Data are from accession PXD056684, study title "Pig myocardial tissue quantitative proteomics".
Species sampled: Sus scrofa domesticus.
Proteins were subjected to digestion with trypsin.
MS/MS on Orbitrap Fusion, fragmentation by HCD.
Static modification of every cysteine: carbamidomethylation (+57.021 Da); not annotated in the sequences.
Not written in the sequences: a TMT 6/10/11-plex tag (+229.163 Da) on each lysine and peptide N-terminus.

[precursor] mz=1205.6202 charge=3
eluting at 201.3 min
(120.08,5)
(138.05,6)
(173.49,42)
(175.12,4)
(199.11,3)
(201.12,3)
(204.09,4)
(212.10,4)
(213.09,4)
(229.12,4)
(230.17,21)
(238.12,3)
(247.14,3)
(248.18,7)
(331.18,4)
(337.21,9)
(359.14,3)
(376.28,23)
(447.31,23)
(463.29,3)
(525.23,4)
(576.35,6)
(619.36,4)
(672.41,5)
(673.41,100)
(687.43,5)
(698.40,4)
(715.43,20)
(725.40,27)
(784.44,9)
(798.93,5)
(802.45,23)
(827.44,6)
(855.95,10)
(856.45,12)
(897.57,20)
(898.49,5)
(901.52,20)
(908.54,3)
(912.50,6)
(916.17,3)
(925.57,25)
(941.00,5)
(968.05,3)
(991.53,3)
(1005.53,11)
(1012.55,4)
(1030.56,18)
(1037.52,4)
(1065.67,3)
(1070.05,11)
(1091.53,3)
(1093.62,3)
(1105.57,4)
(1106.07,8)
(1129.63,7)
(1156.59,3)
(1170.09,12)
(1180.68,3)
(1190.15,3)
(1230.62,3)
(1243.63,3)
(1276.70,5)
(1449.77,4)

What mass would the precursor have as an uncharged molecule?
3613.839 Da, found by subtracting 1.00728 from the m/z and multiplying the difference by 3.

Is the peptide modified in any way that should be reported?
None to report.

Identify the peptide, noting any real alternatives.
RSLEPLPASGPDFGGLGEEAEFVEVEPEAK
Reliability: 0.99

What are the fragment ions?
[(120.08, "immonium F"), (201.12, "internal SL"), (213.09, "internal PD"), (229.12, "internal VE"), (230.17, "whole tag"), (247.14, "internal FV"), (337.21, "y4 2+"), (376.28, "y1"), (447.31, "y2"), (463.29, "b6 2+"), (525.23, "internal PASGPD"), (576.35, "y3"), (619.36, "b10 2+"), (673.41, "y4"), (687.43, "a4"), (698.40, "b4-NH3"), (715.43, "b4"), (725.40, "b12 2+"), (784.44, "y5-H2O"), (798.93, "b13 2+"), (802.45, "y5"), (827.44, "b14 2+"), (855.95, "b15 2+"), (856.45, "b15 2+ isotope"), (897.57, "a6"), (901.52, "y6"), (908.54, "b6-NH3"), (912.50, "b16 2+"), (925.57, "b6"), (941.00, "b17 2+"), (1005.53, "b18 2+"), (1012.55, "y7-H2O"), (1030.56, "y7"), (1070.05, "b19 2+"), (1105.57, "b20 2+"), (1106.07, "b20 2+ isotope"), (1129.63, "y8"), (1170.09, "b21 2+"), (1180.68, "b9"), (1243.63, "b22 2+"), (1276.70, "y9")]